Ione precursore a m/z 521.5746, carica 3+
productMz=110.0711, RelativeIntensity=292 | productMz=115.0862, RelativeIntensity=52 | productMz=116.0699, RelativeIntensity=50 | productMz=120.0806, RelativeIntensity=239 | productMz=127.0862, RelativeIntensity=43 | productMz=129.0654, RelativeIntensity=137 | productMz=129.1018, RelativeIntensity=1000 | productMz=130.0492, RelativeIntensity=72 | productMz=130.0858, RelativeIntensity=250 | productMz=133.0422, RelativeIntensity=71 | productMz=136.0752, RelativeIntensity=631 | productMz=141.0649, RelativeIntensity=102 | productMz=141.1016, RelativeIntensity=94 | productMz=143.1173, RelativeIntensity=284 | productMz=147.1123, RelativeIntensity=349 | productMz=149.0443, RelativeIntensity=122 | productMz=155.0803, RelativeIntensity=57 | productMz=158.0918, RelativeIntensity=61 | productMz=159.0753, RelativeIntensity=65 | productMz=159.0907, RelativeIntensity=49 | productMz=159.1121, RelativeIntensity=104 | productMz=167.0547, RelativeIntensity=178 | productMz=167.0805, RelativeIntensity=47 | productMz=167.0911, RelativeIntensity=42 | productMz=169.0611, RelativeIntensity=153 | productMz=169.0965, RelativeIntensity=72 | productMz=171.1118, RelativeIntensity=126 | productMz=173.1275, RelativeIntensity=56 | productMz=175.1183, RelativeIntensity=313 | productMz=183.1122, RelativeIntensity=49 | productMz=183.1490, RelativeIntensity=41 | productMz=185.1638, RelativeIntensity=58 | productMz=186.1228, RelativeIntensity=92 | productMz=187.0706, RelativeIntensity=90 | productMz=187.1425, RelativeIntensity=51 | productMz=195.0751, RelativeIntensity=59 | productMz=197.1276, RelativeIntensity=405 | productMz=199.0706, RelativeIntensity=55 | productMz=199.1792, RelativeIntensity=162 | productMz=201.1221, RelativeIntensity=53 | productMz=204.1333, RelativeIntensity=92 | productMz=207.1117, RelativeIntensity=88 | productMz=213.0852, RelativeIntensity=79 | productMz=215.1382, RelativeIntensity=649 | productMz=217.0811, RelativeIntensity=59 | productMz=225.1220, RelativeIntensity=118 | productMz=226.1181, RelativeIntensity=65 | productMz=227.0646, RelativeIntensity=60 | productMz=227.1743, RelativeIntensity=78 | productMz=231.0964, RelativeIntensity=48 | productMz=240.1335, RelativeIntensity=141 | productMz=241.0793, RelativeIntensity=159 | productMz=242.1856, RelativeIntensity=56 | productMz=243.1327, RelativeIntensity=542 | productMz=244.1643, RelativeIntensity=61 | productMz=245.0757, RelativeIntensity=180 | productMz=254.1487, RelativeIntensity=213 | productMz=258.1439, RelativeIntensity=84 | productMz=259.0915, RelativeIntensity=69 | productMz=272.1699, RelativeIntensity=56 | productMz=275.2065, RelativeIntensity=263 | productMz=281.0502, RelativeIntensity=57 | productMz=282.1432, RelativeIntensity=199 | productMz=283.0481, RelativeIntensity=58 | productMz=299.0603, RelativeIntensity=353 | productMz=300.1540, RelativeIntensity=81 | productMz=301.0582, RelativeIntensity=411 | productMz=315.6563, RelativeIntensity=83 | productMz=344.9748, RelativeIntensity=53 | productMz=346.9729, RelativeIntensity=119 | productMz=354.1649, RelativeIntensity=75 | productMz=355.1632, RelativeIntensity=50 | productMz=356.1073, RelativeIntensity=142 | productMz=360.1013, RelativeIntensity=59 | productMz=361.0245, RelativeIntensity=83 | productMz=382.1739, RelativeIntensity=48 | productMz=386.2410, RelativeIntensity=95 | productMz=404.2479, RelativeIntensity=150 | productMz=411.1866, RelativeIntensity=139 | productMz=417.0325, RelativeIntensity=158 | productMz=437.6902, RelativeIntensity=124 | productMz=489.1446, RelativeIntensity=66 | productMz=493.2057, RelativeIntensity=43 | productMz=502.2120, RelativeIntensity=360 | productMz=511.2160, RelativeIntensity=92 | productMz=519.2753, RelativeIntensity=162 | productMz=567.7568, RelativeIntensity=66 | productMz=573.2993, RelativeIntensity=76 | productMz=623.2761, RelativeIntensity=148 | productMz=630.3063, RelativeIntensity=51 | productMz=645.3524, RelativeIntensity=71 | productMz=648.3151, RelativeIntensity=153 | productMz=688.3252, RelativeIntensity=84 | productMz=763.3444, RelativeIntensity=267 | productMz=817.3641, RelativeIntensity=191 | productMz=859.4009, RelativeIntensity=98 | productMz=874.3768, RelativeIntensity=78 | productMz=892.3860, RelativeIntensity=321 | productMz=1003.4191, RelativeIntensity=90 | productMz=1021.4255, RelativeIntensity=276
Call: EGLEIEEDEDEKK (prob. 99%)
Calculated mass: 1561.6995 Da | Matched intensity: 36% | Bonds covered: 11 of 12 | Source protein: Heat shock protein 90 (Q5DK78) | Taxon: Phaeodactylum tricornutum | Order not shown by the fragments: E1-G2
Annotation: y1-H2O (129.1018) | y1-NH3 (130.0858) | y1 (147.1123) | a2 (159.0753) | b2-H2O (169.0611) | b2 (187.0706) | y2 (275.2065) | b3-H2O (282.1432) | b3 (300.1540) | y5-H2O++ (315.6563) | DED internal (360.1013) | y6++ (382.1739) | y3-H2O (386.2410) | y3 (404.2479) | b4-H2O (411.1866) | y7-H2O++ (437.6902) | EDED internal (489.1446) | y8-H2O++ (502.2120) | y8++ (511.2160) | y4 (519.2753) | y9++ (567.7568) | y10-H2O++ (623.2761) | y5-H2O (630.3063) | y5 (648.3151) | y6 (763.3444) | y7-H2O (874.3768) | y7 (892.3860) | y8-H2O (1003.4191) | y8 (1021.4255)

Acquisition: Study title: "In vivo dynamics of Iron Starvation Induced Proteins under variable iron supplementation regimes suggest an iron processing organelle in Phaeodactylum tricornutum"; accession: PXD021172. The specimen is from Phaeodactylum tricornutum. Experimental condition: material: cells. Digestion of the proteins employed trypsin. The instrument was Q Exactive Plus.